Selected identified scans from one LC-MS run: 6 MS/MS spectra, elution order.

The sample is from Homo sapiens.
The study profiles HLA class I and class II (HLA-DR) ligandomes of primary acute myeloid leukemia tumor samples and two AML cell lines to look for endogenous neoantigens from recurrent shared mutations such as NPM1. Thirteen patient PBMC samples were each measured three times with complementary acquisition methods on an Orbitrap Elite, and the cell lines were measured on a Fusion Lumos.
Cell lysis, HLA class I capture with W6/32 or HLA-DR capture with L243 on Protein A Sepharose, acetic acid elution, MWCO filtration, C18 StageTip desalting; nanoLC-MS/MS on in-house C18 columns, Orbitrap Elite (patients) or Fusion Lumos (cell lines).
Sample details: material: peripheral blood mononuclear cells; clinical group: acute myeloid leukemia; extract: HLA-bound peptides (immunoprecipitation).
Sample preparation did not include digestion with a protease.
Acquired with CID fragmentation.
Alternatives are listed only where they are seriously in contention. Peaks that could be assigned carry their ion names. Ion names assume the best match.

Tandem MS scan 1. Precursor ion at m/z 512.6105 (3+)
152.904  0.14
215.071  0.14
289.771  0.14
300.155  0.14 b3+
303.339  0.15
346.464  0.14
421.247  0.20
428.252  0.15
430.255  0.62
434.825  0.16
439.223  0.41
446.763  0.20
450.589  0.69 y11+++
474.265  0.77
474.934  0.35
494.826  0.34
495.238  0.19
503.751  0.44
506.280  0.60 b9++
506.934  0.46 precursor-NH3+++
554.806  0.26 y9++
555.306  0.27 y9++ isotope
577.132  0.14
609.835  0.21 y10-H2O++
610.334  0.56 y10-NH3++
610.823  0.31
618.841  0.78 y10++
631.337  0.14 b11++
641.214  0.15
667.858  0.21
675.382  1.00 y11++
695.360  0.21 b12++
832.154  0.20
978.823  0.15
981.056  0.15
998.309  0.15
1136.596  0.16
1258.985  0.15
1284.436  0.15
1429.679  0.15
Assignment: DALQAKVRESYQK (99%)
Mods: none
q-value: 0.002
Taxon: Homo sapiens
Order not fixed by the main ion series: D1-A2, A5-E9, S10-Y11

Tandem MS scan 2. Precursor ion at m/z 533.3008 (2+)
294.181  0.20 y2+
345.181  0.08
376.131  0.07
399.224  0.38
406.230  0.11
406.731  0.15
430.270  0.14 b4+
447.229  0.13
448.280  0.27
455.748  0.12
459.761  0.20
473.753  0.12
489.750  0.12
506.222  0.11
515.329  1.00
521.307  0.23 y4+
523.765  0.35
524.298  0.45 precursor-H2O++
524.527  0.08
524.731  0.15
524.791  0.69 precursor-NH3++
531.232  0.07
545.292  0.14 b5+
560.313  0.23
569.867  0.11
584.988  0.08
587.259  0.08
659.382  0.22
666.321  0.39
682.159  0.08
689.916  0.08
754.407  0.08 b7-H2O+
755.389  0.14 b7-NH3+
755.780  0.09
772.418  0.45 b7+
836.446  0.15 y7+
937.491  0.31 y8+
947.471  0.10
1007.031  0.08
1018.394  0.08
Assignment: KTLSDVQKF (99%)
Mods: none
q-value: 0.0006
Taxon: Homo sapiens
Order not fixed by the main ion series: L3-S4, V6-Q7, K8-F9

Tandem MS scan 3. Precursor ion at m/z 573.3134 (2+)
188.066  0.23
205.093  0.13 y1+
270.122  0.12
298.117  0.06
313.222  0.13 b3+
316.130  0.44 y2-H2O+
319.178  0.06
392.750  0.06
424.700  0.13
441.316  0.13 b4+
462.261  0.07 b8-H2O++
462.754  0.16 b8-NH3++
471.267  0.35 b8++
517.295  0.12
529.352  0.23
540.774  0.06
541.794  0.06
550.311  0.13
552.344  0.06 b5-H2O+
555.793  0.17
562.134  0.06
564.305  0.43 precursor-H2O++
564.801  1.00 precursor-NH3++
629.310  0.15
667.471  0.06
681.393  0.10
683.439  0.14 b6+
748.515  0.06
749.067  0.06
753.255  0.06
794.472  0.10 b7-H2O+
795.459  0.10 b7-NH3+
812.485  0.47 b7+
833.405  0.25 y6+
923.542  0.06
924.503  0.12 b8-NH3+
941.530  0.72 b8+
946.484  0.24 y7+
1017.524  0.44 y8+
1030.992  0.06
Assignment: KAIKELEEW (99%)
Mods: none
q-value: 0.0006
Taxon: Homo sapiens
Order not fixed by the main ion series: E5-L6

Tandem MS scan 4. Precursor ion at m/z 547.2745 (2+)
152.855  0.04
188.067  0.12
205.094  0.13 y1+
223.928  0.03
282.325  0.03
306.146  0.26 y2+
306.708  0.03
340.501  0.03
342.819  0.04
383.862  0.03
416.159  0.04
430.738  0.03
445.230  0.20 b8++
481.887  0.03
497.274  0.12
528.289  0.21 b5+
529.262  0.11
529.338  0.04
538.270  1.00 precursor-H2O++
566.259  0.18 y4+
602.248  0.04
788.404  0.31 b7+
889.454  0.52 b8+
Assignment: RVASNPYTW (90%)
Mods: none
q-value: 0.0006
Taxon: Homo sapiens
Order not fixed by the main ion series: R1-N5, P6-Y7

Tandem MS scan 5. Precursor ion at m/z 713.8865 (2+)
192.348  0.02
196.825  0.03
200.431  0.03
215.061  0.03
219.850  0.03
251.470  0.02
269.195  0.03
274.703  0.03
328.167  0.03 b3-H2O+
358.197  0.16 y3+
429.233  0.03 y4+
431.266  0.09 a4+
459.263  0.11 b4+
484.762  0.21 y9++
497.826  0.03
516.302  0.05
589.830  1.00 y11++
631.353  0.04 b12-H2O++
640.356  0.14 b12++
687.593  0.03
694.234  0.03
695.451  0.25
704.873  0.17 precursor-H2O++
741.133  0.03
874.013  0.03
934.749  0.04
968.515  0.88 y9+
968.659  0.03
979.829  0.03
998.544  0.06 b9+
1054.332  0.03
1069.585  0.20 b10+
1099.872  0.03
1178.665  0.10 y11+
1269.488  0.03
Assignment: FTPIPARSQAPLE (90%)
Mods: none
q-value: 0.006
Taxon: Homo sapiens
Order not fixed by the main ion series: F1-T2, P3-I4, P5-Q9, P11-L12

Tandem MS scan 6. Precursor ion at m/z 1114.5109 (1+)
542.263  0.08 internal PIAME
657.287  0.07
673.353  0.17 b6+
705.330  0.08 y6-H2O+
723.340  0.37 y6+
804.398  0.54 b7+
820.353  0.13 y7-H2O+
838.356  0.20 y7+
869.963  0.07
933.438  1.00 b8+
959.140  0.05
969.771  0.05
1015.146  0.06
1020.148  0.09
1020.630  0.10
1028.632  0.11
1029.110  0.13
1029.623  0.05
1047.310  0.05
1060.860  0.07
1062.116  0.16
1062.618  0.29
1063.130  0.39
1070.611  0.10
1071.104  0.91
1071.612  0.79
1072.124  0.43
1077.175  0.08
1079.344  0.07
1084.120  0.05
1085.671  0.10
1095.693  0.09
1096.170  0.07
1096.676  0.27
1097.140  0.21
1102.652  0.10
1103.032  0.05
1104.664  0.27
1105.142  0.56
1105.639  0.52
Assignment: YIDPIAMEY (99%)
Mods: none
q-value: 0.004
Taxon: Homo sapiens
Order not fixed by the main ion series: Y1-I2, P4-A6